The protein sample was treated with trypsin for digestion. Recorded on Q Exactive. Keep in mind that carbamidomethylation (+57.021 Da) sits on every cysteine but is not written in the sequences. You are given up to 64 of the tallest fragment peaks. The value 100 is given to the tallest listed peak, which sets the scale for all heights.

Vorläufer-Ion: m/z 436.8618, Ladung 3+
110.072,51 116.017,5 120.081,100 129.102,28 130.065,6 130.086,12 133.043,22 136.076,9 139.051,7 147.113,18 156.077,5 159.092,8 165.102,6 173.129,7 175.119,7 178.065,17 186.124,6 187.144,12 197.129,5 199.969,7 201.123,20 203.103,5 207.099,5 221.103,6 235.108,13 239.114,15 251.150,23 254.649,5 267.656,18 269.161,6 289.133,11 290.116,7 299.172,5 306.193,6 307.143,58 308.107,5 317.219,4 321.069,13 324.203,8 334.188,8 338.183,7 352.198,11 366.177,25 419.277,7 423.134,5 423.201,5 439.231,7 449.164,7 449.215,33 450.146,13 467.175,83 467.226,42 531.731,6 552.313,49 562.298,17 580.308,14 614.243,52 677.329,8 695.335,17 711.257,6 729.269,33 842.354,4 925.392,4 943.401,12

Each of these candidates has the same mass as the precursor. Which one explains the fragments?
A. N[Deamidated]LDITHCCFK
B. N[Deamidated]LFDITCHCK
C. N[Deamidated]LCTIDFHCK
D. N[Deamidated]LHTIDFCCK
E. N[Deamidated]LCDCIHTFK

Answer: D, N[Deamidated]LHTIDFCCK.

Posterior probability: 98%
Annotation: 110.07 [Imm-H]; 120.08 [Imm-F]; 129.10 [y1-H2O]; 130.09 [y1-NH3]; 133.04 [Imm-C(cam)]; 147.11 [y1]; 201.12 [a2]; 221.10 [int. HT-H2O]; 239.11 [int. HT]; 251.15 [int. LH]; 289.13 [y2-H2O]; 290.12 [y2-NH3]; 307.14 [y2]; 308.11 [int. FC]; 321.07 [int. CC]; 334.19 [int. LHT-H2O]; 338.18 [a3]; 352.20 [int. LHT]; 366.18 [b3]; 423.13 [int. DFC]; 439.23 [a4]; 449.16 [y3-H2O]; 449.22 [b4-H2O]; 450.15 [y3-NH3]; 467.18 [y3]; 467.23 [b4]; 531.73 [y8-H2O++]; 552.31 [a5]; 562.30 [b5-H2O]; 580.31 [b5]; 614.24 [y4]; 677.33 [b6-H2O]; 695.34 [b6]; 711.26 [y5-H2O]; 729.27 [y5]; 842.35 [y6]; 925.39 [y7-H2O]; 943.40 [y7]